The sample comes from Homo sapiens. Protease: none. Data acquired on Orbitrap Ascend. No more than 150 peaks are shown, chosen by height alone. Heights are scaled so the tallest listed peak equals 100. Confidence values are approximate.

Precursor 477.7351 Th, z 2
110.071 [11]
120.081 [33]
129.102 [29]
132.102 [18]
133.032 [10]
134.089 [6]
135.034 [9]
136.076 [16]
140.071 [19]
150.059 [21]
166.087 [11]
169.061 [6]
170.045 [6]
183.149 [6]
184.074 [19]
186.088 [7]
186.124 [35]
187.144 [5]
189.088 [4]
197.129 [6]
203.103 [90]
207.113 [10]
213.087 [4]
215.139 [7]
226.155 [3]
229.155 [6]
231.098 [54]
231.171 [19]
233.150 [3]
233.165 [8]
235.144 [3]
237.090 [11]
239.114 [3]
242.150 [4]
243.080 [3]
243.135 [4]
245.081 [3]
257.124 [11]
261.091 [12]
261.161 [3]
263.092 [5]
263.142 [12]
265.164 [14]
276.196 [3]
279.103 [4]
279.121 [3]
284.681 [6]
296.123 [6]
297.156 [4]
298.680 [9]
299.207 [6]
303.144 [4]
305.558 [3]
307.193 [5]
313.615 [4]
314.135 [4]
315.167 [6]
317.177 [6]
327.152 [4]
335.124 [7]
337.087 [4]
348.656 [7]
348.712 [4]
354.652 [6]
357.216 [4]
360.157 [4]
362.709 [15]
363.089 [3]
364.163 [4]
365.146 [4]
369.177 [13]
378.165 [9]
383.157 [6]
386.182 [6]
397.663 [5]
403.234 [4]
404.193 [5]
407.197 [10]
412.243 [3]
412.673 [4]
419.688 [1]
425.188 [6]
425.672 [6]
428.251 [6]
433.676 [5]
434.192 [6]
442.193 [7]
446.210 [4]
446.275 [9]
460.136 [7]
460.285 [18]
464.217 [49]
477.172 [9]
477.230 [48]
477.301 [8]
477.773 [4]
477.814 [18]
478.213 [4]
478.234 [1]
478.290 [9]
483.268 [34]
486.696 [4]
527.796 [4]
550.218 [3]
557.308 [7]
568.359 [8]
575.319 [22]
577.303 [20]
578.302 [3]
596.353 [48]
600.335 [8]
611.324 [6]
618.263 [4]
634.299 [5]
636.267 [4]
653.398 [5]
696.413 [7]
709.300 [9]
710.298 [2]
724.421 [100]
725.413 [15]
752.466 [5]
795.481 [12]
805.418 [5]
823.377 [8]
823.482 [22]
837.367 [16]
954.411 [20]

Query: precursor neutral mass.
The value is 953.456 Da, the product of (m/z − 1.00728) and 2.

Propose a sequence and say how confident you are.
* TEFLGKEM, probability 99%

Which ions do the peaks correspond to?
120.081 (F immonium), 150.059 (y1+), 203.103 (a2+), 213.087 (b2-H2O+), 231.098 (b2+), 261.091 (y2-H2O+), 279.103 (y2+), 297.156 (internal GKE-H2O), 299.207 (internal LGK), 315.167 (internal GKE), 360.157 (b3-H2O+), 378.165 (b3+), 407.197 (y3+), 428.251 (internal LGKE), 446.210 (y4-H2O+), 446.275 (internal FLGK), 464.217 (y4+), 577.303 (y5+), 578.302 (y5+ 13C), 805.418 (b7+)